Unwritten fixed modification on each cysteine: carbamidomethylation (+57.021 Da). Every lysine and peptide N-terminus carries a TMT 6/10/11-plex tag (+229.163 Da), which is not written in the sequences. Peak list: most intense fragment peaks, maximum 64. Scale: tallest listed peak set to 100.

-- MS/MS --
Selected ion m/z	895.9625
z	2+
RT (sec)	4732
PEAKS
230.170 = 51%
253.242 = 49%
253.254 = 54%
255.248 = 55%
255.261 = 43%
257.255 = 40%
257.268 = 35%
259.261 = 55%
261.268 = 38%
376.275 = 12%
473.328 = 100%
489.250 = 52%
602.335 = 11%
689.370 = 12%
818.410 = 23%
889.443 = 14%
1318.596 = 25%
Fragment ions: 376.275 = y1 +K; 473.328 = y2 +P; 489.250 = b3 +GSD; 602.335 = b4 +L; 689.370 = b5 +S; 818.410 = b6 +E; 889.443 = b7 +A; 1318.596 = b11; 230.170 = intact tag
Match: GSDLSEAQEGDPK [almost certain, 99%]
Modified residues: only the fixed ones
Monoisotopic mass: 1789.9100 Da
Error: +0.3 ppm
Matched intensity: 45%
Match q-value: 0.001
Observed mass: 1789.910 Da
Order taken from the database: G1-D3, Q8-D11

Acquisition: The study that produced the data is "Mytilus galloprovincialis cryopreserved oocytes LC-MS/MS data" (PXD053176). The sample material stems from Mytilus galloprovincialis. Experimental condition: material: oocytes; multiplexed conditions: seawater control, DMSO 1.5 M, ethylene glycol 1.5 M, each cryoprotectant with flash freezing or monitored slow freezing; fraction: 1. Protease for the digest: trypsin. For these measurements the instrument was LTQ Orbitrap Elite.